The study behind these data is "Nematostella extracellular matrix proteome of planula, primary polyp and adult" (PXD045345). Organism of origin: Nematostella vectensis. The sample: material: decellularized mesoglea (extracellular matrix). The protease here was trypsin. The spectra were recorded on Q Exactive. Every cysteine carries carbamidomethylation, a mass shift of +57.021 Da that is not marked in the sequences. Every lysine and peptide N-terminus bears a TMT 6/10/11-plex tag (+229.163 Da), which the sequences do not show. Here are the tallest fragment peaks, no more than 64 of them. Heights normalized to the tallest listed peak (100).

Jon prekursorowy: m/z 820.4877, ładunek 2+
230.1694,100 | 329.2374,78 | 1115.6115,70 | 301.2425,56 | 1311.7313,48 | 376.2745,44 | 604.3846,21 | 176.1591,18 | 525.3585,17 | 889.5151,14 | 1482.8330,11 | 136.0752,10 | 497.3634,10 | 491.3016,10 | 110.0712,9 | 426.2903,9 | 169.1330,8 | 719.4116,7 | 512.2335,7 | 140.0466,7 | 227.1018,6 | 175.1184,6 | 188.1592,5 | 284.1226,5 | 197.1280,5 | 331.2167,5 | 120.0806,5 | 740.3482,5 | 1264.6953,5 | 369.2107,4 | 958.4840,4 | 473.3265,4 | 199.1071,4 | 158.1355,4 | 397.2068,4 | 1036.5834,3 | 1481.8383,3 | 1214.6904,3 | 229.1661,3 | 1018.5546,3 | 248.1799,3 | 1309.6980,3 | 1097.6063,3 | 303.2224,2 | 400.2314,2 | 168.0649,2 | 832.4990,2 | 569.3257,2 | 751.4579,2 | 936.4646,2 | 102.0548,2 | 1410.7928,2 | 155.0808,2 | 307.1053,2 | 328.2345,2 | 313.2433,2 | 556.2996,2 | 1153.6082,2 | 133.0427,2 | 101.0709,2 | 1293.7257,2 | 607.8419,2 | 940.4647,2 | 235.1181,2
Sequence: VPVPEGLDLDK
Estimated confidence: 0.99
Molecular formula: C69[13C]8H128N14[15N]2O22
Error: +0.6 ppm
Share of listed intensity explained: 80%
Cleavages seen: 10 of 10
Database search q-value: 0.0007
Organism: Nematostella vectensis
Observed mass: 1638.961 Da
Residues the ladder does not order: none
Labelled peaks:
  230.1694 whole tag
  329.2374 b1
  1115.6115 y8
  301.2425 a1
  1311.7313 y10
  376.2745 y1
  604.3846 y3
  525.3585 b3
  889.5151 y6
  497.3634 a3
  491.3016 y2
  426.2903 b2
  169.1330 internal PV-CO
  719.4116 y4
  512.2335 internal PEGLD
  227.1018 internal PE
  284.1226 internal PEG
  197.1280 internal PV
  1264.6953 b10
  199.1071 internal PE-CO
  397.2068 internal PEGL
  1036.5834 b8
  1214.6904 y9
  1018.5546 y7
  1097.6063 y8-H2O
  832.4990 y5
  751.4579 b5
  102.0548 imm(E)
  1293.7257 y10-H2O
  607.8419 y9²⁺